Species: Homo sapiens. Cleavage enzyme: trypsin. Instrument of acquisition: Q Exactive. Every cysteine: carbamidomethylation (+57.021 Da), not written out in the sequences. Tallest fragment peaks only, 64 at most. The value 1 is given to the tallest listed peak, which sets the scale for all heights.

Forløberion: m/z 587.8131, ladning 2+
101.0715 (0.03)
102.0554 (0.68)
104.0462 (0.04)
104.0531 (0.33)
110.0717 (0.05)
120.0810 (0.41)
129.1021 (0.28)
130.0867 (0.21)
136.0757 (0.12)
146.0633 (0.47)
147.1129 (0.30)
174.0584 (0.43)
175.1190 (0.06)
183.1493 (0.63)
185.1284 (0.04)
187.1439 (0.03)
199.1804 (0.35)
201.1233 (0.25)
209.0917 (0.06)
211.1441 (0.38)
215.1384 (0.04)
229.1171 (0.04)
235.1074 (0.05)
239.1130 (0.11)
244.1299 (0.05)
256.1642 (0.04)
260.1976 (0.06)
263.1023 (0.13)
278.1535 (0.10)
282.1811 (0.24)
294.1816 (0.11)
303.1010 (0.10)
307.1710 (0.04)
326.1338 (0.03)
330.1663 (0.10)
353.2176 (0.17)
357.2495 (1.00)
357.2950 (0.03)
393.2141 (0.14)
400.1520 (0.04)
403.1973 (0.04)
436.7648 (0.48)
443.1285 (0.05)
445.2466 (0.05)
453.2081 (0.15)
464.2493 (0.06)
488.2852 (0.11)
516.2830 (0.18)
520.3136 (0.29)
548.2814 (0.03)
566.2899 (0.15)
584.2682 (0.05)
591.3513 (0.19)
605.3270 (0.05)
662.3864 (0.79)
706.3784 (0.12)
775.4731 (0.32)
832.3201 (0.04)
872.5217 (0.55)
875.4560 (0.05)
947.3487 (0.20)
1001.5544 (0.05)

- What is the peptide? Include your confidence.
  [+42.0106]-MEPLAAYPLK
Match confidence: almost certain
Other contenders: n/a

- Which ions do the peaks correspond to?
    102.06 E immonium
  104.05 M immonium
  129.10 y1-18
  130.09 y1-17
  136.08 Y immonium
  146.06 a1
  147.11 y1
  174.06 b1
  183.15 internal-PL-28
  185.13 internal-LA
  211.14 internal-PL
  235.11 internal-AY
  256.16 internal-LAA
  260.20 y2
  282.18 internal-PLA
  303.10 b2
  353.22 internal-PLAA
  357.25 y3
  400.15 b3
  403.20 internal-AAYP
  436.76 y8^2+
  445.25 internal-AYPL
  516.28 internal-PLAAY
  520.31 y4
  584.27 b5
  591.35 y5
  662.39 y6
  775.47 y7
  872.52 y8
  1001.55 y9

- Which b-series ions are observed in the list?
  b1, b2, b3 and b5.

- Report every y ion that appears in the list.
  y1, y2, y3, y4, y5, y6, y7, y8 and y9.

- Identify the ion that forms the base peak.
  The peak at m/z 357.2495 is the ion y3, which here means the last 3 residues (PLK), charge 1+.